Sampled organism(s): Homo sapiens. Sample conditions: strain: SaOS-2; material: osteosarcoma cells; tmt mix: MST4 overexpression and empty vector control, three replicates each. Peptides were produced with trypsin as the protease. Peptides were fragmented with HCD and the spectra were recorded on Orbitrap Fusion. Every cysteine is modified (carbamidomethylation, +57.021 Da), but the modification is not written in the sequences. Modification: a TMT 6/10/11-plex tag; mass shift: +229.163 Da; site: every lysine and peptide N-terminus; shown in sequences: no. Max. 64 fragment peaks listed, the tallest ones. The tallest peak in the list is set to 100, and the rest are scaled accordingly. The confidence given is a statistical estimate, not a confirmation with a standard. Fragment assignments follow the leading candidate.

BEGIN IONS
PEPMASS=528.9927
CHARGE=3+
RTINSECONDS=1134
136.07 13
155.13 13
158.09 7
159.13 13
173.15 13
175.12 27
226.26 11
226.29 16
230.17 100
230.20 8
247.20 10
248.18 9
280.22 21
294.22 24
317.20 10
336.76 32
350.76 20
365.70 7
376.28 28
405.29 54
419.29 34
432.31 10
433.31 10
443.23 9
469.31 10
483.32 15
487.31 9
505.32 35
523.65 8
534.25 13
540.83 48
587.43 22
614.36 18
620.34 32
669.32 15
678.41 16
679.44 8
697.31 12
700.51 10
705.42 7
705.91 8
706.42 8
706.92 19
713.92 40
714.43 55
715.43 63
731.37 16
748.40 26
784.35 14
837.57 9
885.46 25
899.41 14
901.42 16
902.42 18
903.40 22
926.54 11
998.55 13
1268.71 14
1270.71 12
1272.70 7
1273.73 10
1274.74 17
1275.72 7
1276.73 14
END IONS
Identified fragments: tag ion = 230.17 | b1++ = 294.22 | b2++ = 350.76 | y4-H2O++ = 365.70 | y1 = 376.28 | b3++ = 419.29 | y5++ = 443.23 | b4++ = 483.32 | y2-H2O = 487.31 | y2 = 505.32 | b5++ = 540.83 | b1 = 587.43 | y3 = 620.34 | b2 = 700.51 | y4-NH3 = 731.37 | y4 = 748.40 | b3 = 837.57 | y5 = 885.46 | y6 = 998.55
Possible identities:
#1 KLHQDEK, almost certain
Modified residues: only the fixed ones; Elemental formula: C62[13C]12H124N15[15N]3O19; Theoretical neutral mass: 1583.9604 Da; Precursor mass error: -2.6 ppm; Share of listed intensity explained: 39%; Cleavages seen: 6 of 6; Protein's organism: Homo sapiens; Observed mass: 1583.956 Da; Residues the ladder does not order: none